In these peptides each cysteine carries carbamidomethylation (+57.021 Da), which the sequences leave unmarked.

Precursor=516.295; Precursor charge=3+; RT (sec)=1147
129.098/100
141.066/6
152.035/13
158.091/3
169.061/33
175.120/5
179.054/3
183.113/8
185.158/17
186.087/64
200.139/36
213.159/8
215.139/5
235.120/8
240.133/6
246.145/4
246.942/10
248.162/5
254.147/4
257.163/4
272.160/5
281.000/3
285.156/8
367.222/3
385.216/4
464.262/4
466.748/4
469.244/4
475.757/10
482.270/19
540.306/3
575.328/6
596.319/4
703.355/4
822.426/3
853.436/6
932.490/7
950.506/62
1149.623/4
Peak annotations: {"248.16": "y2 +TK", "385.22": "y3 +H", "482.27": "y4 +P", "596.32": "y5 +N", "853.44": "y8 +GSI", "950.51": "y9 +P", "475.76": "y9(2+)", "1149.62": "y11 +AK", "575.33": "y11(2+)", "186.09": "b2 +GQ", "285.16": "b3 +V", "464.26": "y4-H2O", "932.49": "y9-H2O", "466.75": "y9-H2O(2+)", "169.06": "b2-NH3", "367.22": "b8-H2O(2+)", "158.09": "a2", "257.16": "a3", "200.14": "int. AK", "213.16": "int. VI", "235.12": "int. PH", "469.24": "int. PGSIN"}
Peptide call: GQVIAKPGSINPHTK
P(correct): 0.99
Modifications: none
Calculated monoisotopic mass: 1545.8627 Da
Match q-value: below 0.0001
From protein: Elongation factor Tu (tuf, P64030)
Residues: 294-308
Organism: Streptococcus pneumoniae

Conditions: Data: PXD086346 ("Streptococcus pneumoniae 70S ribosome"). In terms of species, the sample is from Streptococcus pneumoniae TIGR4. The protein sample was treated with trypsin for digestion. What were the spectra measured on? Q Exactive HF.